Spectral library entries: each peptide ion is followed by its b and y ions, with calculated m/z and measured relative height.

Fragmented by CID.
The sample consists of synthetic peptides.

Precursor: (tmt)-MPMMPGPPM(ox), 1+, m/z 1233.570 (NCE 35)
360.159 <6.0> (y3);
361.211 <5.0> (b1);
417.180 <1.0> (y4);
458.263 <3.0> (b2);
514.233 <35.0> (y5);
589.304 <22.0> (b3);
645.273 <7.0> (y6);
720.344 <100.0> (b4);
817.397 <4.0> (b5);
873.367 <36.0> (y8);
874.419 <35.0> (b6);
971.471 <4.0> (b7);
1068.524 <10.0> (b8)

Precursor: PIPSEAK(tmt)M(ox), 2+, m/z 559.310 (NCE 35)
211.144 <2.0> (b2);
454.241 <100.0> (y6^2);
476.787 <5.0> (b7^2);
510.783 <1.0> (y7^2);
523.311 <2.0> (y2);
524.271 <1.0> (b5);
594.348 <2.0> (y3);
723.391 <1.0> (y4);
907.476 <11.0> (y6)

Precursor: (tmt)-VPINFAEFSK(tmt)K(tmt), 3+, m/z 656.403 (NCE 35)
329.239 <21.0> (b1);
376.276 <4.0> (y1);
410.786 <3.0> (y3^2);
484.321 <11.0> (y4^2);
539.375 <2.0> (b3);
548.842 <3.0> (y5^2);
584.361 <3.0> (y6^2);
714.916 <9.0> (y8^2);
733.534 <2.0> (y2);
771.458 <2.0> (y9^2);
796.466 <4.0> (b10^2);
800.487 <1.0> (b5);
819.985 <72.0> (y10^2);
820.566 <100.0> (y3);
871.524 <1.0> (b6);
967.634 <3.0> (y4);
1000.567 <4.0> (b7);
1096.677 <2.0> (y5);
1167.714 <1.0> (y6)

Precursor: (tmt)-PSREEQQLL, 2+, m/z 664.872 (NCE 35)
245.186 <2.0> (y2);
350.203 <2.0> (b4^2);
414.255 <6.0> (b2);
414.724 <17.0> (b5^2);
478.754 <11.0> (b6^2);
542.783 <97.0> (b7^2);
570.356 <3.0> (b3);
599.325 <100.0> (b8^2);
699.399 <5.0> (b4);
828.441 <11.0> (b5);
915.489 <3.0> (y7);
956.500 <10.0> (b6);
1002.521 <2.0> (y8);
1084.558 <11.0> (b7);
1197.642 <1.0> (b8)

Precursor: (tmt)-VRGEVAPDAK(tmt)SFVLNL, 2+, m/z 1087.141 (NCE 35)
329.239 <1.1> (b1);
359.229 <1.1> (y3);
485.340 <4.4> (b2);
527.298 <1.1> (b8^2);
542.361 <1.1> (b3);
671.404 <12.1> (b4);
702.408 <1.1> (y11^2);
741.446 <16.5> (b10^2);
770.472 <8.8> (b5);
784.962 <7.7> (b11^2);
841.509 <19.8> (b6);
844.975 <20.9> (y14^2);
858.496 <47.2> (b12^2);
908.030 <70.3> (b13^2);
923.025 <3.3> (y15^2);
938.562 <4.4> (b7);
964.572 <58.3> (b14^2);
1021.594 <53.9> (b15^2);
1049.656 <4.4> (y7);
1053.589 <100.0> (b8);
1120.693 <58.3> (y8);
1124.626 <3.3> (b9);
1235.720 <1.1> (y9);
1332.772 <14.3> (y10);
1403.810 <5.5> (y11);
1481.884 <2.2> (b10);
1502.878 <5.5> (y12);
1688.942 <3.3> (y14)

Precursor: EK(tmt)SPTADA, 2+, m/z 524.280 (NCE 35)
205.082 <8.0> (y2);
276.119 <2.0> (y3);
377.167 <8.0> (y4);
386.724 <2.0> (b5^2);
422.242 <34.0> (b6^2);
459.758 <5.0> (y7^2);
474.219 <22.0> (y5);
479.756 <100.0> (b7^2);
487.308 <13.0> (b2);
561.251 <8.0> (y6);
574.340 <16.0> (b3);
772.440 <7.0> (b5);
843.477 <10.0> (b6)

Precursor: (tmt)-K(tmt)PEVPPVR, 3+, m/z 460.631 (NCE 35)
175.119 <33.0> (y1);
186.124 <2.0> (y3^2);
234.650 <3.0> (y4^2);
274.187 <3.0> (y2);
284.184 <1.0> (y5^2);
294.218 <54.0> (b1^2);
342.744 <3.0> (b2^2);
348.706 <2.0> (y6^2);
371.240 <4.0> (y3);
397.232 <15.0> (y7^2);
407.265 <100.0> (b3^2);
468.293 <24.0> (y4);
505.326 <41.0> (b5^2);
553.852 <18.0> (b6^2);
567.361 <27.0> (y5);
587.428 <17.0> (b1);
603.387 <77.0> (b7^2);
696.404 <3.0> (y6);
793.457 <56.0> (y7);
813.523 <2.0> (b3);
912.592 <10.0> (b4)

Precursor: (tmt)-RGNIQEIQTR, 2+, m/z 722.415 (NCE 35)
276.167 <3.9> (y2);
386.271 <17.1> (b1);
399.743 <5.3> (b5^2);
404.225 <5.3> (y3);
443.293 <3.9> (b2);
464.264 <19.7> (b6^2);
517.309 <100.0> (y4);
520.806 <3.9> (b7^2);
529.783 <5.3> (y9^2);
557.336 <11.8> (b3);
584.835 <21.1> (b8^2);
635.359 <32.9> (b9^2);
646.352 <10.5> (y5);
670.420 <14.5> (b4);
774.410 <9.2> (y6);
798.478 <13.2> (b5);
887.495 <13.2> (y7);
927.521 <82.9> (b6);
1001.537 <2.6> (y8);
1040.605 <18.4> (b7);
1058.559 <75.0> (y9);
1168.664 <15.8> (b8);
1269.711 <32.9> (b9)

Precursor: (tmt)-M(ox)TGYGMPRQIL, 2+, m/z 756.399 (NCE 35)
313.703 <10.0> (y5^2);
373.245 <1.0> (y3);
377.206 <16.0> (b1);
478.253 <10.0> (b2);
529.346 <6.0> (y4);
535.275 <5.0> (b3);
568.300 <3.0> (y10^2);
570.281 <37.0> (b8^2);
626.398 <53.0> (y5);
634.310 <53.0> (b9^2);
690.852 <100.0> (b10^2);
698.338 <18.0> (b4);
814.460 <23.0> (y7);
886.400 <69.0> (b6);
977.524 <13.0> (y8);
983.453 <2.0> (b7);
1034.545 <38.0> (y9);
1135.593 <50.0> (y10);
1139.554 <3.0> (b8)

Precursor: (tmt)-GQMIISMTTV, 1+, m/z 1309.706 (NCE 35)
415.250 <14.0> (b2);
546.291 <36.0> (b3);
659.375 <82.0> (b4);
772.459 <100.0> (b5);
859.491 <68.0> (b6);
990.531 <56.0> (b7);
1091.579 <95.0> (b8);
1192.627 <61.0> (b9)

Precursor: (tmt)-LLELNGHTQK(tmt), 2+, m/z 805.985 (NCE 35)
343.254 <46.7> (b1);
376.276 <50.0> (y1);
456.338 <29.3> (b2);
457.256 <16.3> (y6^2);
504.334 <34.8> (y2);
513.798 <3.3> (y7^2);
554.322 <5.4> (b8^2);
578.320 <4.3> (y8^2);
585.381 <100.0> (b3);
605.382 <59.8> (y3);
618.351 <3.3> (b9^2);
634.862 <9.8> (y9^2);
698.465 <46.7> (b4);
742.441 <39.1> (y4);
799.462 <43.5> (y5);
812.508 <20.7> (b5);
869.529 <31.5> (b6);
913.505 <55.4> (y6);
1006.588 <22.8> (b7);
1026.589 <56.5> (y7);
1107.636 <16.3> (b8);
1155.632 <26.1> (y8);
1235.695 <15.2> (b9);
1268.716 <35.9> (y9)

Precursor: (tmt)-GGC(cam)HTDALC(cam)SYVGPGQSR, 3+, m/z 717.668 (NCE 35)
262.151 <1.0> (y2);
321.155 <3.0> (b4^2);
371.679 <5.0> (b5^2);
429.192 <26.0> (b6^2);
447.231 <1.0> (y4);
464.711 <55.0> (b7^2);
504.244 <4.0> (b3);
521.253 <33.0> (b8^2);
544.284 <26.0> (y5);
555.753 <7.0> (y10^2);
601.305 <100.0> (y6);
612.296 <1.0> (y11^2);
641.303 <13.0> (b4);
644.784 <17.0> (b10^2);
700.374 <37.0> (y7);
726.316 <10.0> (b11^2);
742.350 <2.0> (b5);
775.850 <52.0> (b12^2);
804.361 <30.0> (b13^2);
857.377 <3.0> (b6);
863.437 <12.0> (y8);
881.398 <2.0> (b15^2);
928.414 <4.0> (b7);
932.907 <1.0> (y17^2);
945.427 <7.0> (b16^2);
950.469 <20.0> (y9);
988.943 <3.0> (b17^2);
1041.499 <8.0> (b8);
1110.500 <19.0> (y10);
1223.584 <4.0> (y11);
1294.621 <2.0> (y12);
1409.648 <1.0> (y13)